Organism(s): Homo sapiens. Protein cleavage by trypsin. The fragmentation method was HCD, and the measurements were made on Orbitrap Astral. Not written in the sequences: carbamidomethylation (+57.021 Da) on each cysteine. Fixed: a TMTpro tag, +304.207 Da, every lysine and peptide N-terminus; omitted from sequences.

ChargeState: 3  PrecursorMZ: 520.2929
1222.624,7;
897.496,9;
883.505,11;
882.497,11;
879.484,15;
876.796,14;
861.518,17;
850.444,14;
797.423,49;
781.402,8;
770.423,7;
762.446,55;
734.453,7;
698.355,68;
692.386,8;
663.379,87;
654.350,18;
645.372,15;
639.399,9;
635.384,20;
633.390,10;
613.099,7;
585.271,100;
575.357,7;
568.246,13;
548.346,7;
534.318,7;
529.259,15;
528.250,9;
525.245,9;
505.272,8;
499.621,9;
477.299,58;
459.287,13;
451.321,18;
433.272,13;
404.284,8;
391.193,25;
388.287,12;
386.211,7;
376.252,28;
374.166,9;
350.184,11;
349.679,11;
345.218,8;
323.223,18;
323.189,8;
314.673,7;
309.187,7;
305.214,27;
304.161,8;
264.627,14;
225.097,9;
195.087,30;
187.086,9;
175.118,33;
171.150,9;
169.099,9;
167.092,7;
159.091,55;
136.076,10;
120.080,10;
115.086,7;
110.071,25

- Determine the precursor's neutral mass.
  (m/z − 1.00728) × 3 = 1557.857 Da.

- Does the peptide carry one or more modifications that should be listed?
  Nope.

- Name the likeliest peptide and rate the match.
  #1 ATWVVLGHSER [near certain, 99%]

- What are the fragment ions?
  110.071 H immonium, 159.091 W immonium, 167.092 int GH-CO, 175.118 y1, 195.087 int GH, 225.097 int HS, 264.627 y4(2+), 304.161 y2, 305.214 cleaved tag, 349.679 y6(2+), 374.166 y3-NH3, 376.252 b1, 391.193 y3, 459.287 b2-H2O, 477.299 b2, 528.250 y4, 568.246 y5-NH3, 585.271 y5, 635.384 a3, 645.372 b3-H2O, 663.379 b3, 698.355 y6, 734.453 a4, 762.446 b4, 797.423 y7, 861.518 b5